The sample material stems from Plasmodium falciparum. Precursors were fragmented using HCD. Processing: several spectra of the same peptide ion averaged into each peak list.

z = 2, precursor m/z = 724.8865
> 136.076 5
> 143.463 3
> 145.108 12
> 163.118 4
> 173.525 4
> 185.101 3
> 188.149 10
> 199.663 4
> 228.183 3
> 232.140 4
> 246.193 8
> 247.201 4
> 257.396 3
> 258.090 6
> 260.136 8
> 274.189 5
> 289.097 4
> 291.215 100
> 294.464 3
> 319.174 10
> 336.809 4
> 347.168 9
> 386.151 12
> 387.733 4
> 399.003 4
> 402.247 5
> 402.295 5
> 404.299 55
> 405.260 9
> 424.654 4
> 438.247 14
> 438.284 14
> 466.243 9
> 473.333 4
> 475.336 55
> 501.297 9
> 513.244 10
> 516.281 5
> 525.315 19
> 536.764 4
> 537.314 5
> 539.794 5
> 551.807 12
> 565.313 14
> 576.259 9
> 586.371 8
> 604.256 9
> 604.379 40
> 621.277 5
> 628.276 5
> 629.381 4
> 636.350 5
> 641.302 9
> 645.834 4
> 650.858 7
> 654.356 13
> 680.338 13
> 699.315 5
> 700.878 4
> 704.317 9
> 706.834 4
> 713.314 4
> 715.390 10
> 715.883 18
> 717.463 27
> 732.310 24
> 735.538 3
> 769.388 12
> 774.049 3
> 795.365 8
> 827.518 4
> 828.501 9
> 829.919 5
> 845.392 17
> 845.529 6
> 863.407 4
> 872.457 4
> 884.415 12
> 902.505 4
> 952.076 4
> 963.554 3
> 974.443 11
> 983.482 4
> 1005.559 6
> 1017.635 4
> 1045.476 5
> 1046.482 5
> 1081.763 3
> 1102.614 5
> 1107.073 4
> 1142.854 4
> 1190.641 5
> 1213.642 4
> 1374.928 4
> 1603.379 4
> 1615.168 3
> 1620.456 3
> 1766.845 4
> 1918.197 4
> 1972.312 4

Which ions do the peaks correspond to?
145.11 intact tag; 232.14 a1; 258.09 internal PC[Carbamidomethyl]; 260.14 b1; 274.19 y1-NH3; 289.10 internal C[Carbamidomethyl]Q; 291.22 y1; 319.17 a2; 347.17 b2; 386.15 internal PC[Carbamidomethyl]Q; 404.30 y2; 475.34 y3; 551.81 y8++; 576.26 a4; 586.37 y4-H2O; 604.26 b4; 604.38 y4; 628.28 internal PC[Carbamidomethyl]QLE; 699.32 internal PC[Carbamidomethyl]QLEA; 704.32 a5; 715.88 precursor-H2O++; 717.46 y5; 732.31 b5; 827.52 y6-H2O; 828.50 y6-NH3; 845.39 b6; 845.53 y6; 974.44 b7; 1005.56 y7; 1045.48 b8; 1046.48 b8 isotope; 1102.61 y8

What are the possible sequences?
[iTRAQ4plex]-DSPC[Carbamidomethyl]QLEALK[iTRAQ4plex]
P(correct): 99%

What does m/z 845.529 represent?
The peak at m/z 845.529 is assigned to y6, which represents the last 6 residues (QLEALK), charge 1+.

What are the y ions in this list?
y1, y2, y3, y4, y5, y6, y7 and y8.

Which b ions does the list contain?
b1, b2, b4, b5, b6, b7 and b8.